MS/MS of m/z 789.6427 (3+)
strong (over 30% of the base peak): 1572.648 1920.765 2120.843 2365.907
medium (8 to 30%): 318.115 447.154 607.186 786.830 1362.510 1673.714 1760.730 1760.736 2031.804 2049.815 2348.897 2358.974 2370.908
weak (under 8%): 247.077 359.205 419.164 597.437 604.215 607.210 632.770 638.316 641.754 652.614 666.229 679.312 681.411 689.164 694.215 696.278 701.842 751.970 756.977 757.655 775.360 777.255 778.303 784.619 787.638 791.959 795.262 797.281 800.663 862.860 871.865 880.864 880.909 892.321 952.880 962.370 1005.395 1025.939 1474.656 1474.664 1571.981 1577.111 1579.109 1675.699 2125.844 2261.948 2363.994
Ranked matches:
1. DMAEC(+57.02)STPLPEDC(+57.02)S(+79.97)PTHSPR, medium
2. DMAEC(+57.02)STPLPEDC(+57.02)SPT(+79.97)HSPR, very low
3. DMAEC(+57.02)STPLPEDC(+57.02)SPTHS(+79.97)PR, very low
Too few site-determining ions to place the modification firmly.
Species: Homo sapiens
Precursor neutral mass: 2365.906 Da
Ion assignments, taking the likeliest candidate:
  247.077 b2
  318.115 b3
  359.205 y3
  447.154 b4
  607.186 b5
  632.770 y11-H3PO4(2+)
  694.215 b6
  756.977 precursor-H3PO4(3+)
  777.255 b7-H2O
  778.303 y13-NH3(2+)
  786.830 y13(2+)
  795.262 b7
  871.865 y15-H2O(2+)
  880.864 y15(2+)
  892.321 b8
  1005.395 b9
  1362.510 y11
  1474.664 y13-H3PO4
  1572.648 y13
  1673.714 y14
  1760.730 y15
  1920.765 y16
  2031.804 y17-H2O
  2049.815 y17
  2120.843 y18

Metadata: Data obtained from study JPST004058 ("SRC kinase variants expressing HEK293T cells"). The sample analysed here came from Homo sapiens. Conditions of this sample: strain: HEK293T; material: cell lysate; extract: TiO2 phosphopeptide enrichment. Protein cleavage by trypsin.